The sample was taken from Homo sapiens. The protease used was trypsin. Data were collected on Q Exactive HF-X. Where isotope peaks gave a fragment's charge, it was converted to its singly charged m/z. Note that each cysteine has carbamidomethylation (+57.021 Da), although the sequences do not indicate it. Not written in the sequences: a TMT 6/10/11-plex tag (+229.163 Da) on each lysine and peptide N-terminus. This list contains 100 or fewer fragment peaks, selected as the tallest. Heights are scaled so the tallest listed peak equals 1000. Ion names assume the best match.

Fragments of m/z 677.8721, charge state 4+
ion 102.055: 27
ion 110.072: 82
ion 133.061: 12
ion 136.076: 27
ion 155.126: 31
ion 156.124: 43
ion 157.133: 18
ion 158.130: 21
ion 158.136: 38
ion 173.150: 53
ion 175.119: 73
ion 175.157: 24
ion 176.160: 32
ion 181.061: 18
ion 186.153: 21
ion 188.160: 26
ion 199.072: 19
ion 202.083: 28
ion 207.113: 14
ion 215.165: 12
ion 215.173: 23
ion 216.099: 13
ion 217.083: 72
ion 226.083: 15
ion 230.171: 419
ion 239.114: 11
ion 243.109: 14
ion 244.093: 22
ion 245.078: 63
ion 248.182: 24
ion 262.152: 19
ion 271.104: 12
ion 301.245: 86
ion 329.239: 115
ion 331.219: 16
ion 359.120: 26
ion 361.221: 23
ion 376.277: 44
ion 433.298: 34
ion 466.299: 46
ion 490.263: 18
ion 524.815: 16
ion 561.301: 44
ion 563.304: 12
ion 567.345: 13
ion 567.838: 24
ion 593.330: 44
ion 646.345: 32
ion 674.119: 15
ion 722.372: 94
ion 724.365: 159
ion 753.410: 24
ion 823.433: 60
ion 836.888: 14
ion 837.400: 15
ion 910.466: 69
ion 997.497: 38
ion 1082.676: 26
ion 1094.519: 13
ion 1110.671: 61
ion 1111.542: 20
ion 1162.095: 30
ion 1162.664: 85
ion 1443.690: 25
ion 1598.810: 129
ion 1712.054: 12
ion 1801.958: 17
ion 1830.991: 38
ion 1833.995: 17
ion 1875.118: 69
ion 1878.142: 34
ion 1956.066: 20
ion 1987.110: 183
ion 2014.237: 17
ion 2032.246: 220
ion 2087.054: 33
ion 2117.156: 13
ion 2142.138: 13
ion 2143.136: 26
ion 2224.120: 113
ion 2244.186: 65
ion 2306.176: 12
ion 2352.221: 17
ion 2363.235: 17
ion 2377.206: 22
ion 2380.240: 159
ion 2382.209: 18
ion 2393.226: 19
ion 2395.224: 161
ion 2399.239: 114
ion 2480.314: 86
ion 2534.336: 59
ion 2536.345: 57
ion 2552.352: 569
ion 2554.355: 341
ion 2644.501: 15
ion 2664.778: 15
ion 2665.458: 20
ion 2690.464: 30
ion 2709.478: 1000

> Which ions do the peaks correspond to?
376.277	y1 +K
433.298	y2 +G
593.330	y3 +C
722.372	y4 +E
837.400	y5 +D
1598.810	y9
1956.066	y10 +K
2142.138	y12 +GE
2380.240	y14 +HT
329.239	b1 +V
466.299	b2 +H
567.345	b3 +T
753.410	b5 +GE
1110.671	b6 +K
1712.054	b9 +PFK
1987.110	b11 +CD
2363.235	y14-NH3
301.245	a1
1082.676	a6
102.055	imm. E
110.072	imm. H
230.171	tag ion
2143.136	y12 isotope

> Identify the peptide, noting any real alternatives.
VHTGEKPFKCDECGK
Estimated confidence: near certain, 99%

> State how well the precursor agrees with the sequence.
-0.2 ppm, based on a calculated m/z of 677.8722.

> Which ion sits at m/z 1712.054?
For m/z 1712.054, the assignment is b9: the first 9 residues (VHTGEKPFK), charge 1+.

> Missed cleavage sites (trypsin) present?
1 skipped, after K9.

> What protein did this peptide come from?
Zinc finger protein 664 (ZNF664, Q8N3J9), residues 220 to 234.